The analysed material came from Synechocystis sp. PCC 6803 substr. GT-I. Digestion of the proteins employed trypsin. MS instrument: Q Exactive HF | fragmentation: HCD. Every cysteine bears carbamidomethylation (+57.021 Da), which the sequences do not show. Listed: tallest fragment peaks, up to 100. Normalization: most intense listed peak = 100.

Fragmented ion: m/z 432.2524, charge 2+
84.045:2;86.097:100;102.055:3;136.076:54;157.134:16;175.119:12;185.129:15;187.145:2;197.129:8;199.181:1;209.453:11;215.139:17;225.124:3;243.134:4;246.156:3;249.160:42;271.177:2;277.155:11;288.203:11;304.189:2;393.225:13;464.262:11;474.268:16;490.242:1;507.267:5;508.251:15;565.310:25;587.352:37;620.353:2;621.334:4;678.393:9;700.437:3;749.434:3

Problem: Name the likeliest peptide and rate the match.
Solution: YLLGELR - 99%

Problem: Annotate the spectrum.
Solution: 175.119 (y1); 288.203 (y2); 474.268 (y4); 587.352 (y5); 700.437 (y6); 277.155 (b2); 271.177 (y2-17); 249.160 (a2); 215.139 (internal EL-28); 225.124 (internal EL-18); 243.134 (internal EL); 84.045 (E-18 immonium); 86.097 (L/I immonium); 102.055 (E immonium); 136.076 (Y immonium)
Further peaks fit a co-eluting peptide: LAITAAFR/2 at m/z 431.76, with 185.129 (b2); 393.225 (y3); 464.262 (y4); 565.310 (y5); 678.393 (y6); 749.434 (y7)